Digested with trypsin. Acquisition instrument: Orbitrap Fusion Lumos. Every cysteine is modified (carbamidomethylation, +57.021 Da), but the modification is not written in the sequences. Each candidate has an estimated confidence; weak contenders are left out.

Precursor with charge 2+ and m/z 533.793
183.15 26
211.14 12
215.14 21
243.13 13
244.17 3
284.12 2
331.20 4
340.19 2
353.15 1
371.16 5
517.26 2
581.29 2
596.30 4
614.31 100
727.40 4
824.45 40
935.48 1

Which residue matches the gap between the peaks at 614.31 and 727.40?
The two peaks differ by 113.09; this matches leucine or isoleucine (L/I), residue mass 113.08.

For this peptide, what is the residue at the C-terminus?
Lysine, i.e. K.

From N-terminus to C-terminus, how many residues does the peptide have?
Residue count: 10.

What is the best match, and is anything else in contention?
* IEPIPGESPK (99%)

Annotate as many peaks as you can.
183.15 -> internal PI-CO; 211.14 -> internal PI; 215.14 -> a2; 243.13 -> b2; 244.17 -> y2; 284.12 -> internal PGE; 331.20 -> y3; 340.19 -> b3; 371.16 -> internal PGES; 517.26 -> y5; 581.29 -> internal PIPGES; 596.30 -> y6-H2O; 614.31 -> y6; 727.40 -> y7; 824.45 -> y8; 935.48 -> y9-H2O

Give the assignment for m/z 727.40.
The m/z 727.40 peak is y7, meaning the last 7 residues (IPGESPK), charge 1+.

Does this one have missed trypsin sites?
None present.

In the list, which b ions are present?
b2 and b3.

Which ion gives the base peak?
The ion at m/z 614.31 is y6, corresponding to the last 6 residues (PGESPK), charge 1+.